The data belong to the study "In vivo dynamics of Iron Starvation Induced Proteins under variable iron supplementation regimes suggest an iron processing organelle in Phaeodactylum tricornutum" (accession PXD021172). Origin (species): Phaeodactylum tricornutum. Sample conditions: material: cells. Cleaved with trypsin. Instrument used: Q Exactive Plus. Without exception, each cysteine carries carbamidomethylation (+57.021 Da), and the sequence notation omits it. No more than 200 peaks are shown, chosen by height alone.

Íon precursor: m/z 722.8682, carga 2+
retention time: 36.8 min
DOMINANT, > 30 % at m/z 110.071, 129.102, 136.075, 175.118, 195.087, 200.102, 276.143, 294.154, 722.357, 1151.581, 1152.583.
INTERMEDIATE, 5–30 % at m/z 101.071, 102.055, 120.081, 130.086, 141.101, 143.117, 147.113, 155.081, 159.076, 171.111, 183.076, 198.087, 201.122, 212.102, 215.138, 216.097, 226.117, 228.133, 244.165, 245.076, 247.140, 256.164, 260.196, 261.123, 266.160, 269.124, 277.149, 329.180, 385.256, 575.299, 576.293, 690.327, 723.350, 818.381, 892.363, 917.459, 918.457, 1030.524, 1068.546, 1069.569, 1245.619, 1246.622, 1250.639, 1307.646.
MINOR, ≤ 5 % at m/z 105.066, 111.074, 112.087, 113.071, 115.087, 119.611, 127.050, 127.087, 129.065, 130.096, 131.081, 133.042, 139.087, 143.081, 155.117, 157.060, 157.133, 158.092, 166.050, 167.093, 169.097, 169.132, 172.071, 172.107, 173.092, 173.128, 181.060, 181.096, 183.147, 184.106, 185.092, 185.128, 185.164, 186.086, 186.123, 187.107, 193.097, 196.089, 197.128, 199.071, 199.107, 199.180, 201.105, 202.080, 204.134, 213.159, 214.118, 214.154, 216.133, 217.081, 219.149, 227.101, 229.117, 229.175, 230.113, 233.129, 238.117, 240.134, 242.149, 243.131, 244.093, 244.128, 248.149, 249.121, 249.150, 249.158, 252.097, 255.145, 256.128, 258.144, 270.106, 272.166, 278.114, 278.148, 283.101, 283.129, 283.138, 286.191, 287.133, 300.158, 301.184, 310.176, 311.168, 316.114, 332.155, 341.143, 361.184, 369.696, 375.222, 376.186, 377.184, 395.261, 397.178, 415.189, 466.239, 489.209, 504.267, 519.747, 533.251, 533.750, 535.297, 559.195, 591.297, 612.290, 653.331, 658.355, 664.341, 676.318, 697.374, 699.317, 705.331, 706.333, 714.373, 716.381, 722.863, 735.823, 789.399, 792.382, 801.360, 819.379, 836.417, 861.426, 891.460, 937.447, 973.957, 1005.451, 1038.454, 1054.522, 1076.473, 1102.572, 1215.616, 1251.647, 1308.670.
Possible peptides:
#1 AQSQIVQDAEDIK - 99%
Molecular formula: C60H101N17O24
Matched intensity: 20%
Backbone bonds with an ion: 11 of 12
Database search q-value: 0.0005
Identified fragments: immonium Q 101.07; immonium E 102.06; y_1-H2O 129.10; y_1-NH3 130.09; y_1 147.11; a_2 172.11; b_2-NH3 183.08; b_2 200.10; b_2 iso1 201.11; y_2 260.20; b_3-H2O 269.12; b_3-NH3 270.11; b_3 287.13; y_3 375.22; b_4-H2O 397.18; b_4 415.19; y_4 504.27; y_5 575.30; y_6 690.33; prec^2 722.86; y_7-NH3 801.36; y_7 818.38; y_7 iso1 819.38; y_8 917.46; y_8 iso1 918.46; y_9 1030.52; y_11 1245.62; y_11 iso1 1246.62
Probable second peptide in the scan: HGVPYVQENVFR (2+, m/z 722.87): y_1 175.12; b_2 195.09; b_3 294.15; y_4 535.30; y_5 664.34; y_7 891.46; y_8 1054.52; y_9 1151.58; y_10 1250.64